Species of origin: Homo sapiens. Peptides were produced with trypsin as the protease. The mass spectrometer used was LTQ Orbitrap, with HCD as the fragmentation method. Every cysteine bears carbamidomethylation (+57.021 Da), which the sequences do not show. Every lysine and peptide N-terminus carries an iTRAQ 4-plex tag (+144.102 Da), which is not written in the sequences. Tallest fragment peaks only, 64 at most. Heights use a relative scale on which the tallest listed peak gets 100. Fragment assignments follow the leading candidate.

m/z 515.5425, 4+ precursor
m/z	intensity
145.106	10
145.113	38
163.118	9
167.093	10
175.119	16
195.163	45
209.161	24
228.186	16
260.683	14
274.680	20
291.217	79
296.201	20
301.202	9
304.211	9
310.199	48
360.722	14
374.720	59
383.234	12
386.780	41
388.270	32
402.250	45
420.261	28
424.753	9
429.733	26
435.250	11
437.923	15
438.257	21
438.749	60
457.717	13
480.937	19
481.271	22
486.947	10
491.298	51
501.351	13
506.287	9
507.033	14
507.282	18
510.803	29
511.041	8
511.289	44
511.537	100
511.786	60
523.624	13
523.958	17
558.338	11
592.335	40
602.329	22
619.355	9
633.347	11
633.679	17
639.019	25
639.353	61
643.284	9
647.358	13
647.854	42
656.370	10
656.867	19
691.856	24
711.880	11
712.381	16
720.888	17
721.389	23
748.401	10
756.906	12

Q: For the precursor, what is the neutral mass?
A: It comes to 2058.141 Da, via (m/z − 1.00728) × 4.

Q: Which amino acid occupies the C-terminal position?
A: It is lysine (K).

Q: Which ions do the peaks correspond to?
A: {"y1 +K": 291.217, "y2 +E": 420.261, "y3 +A": 491.298, "y4 +Q": 619.355, "y5 +E": 748.401, "y6^2 +K": 510.803, "y7^2 +Y": 592.335, "y9^2 +EQ": 720.888, "b1^2 +K": 209.161, "b2^2 +M": 274.680, "b3^2 +A": 310.199, "b4^2 +E": 374.720, "b5^2 +Q": 438.749, "b7^3 +YK": 437.923, "b8^3 +E": 480.937, "b9^3 +Q": 523.624, "y2-18": 402.250, "y4-17": 602.329, "y8-18^2": 647.358, "y8-17^2": 647.854, "y9-18^2": 711.880, "b8-17^2": 712.381, "parent-18^4": 511.041, "parent-17^4": 511.289, "b7^3 13C": 438.257, "b8^3 13C": 481.271, "parent-17^4 13C": 511.537, "parent-17^4 13C2": 511.786, "b9^3 13C": 523.958, "y9^2 13C": 721.389}

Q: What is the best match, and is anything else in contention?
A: KMAEQYKEQAEK
Chance of being right: 99%

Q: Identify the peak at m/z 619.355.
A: Assignment for m/z 619.355: y4, i.e. the last 4 residues (QAEK), charge 1+.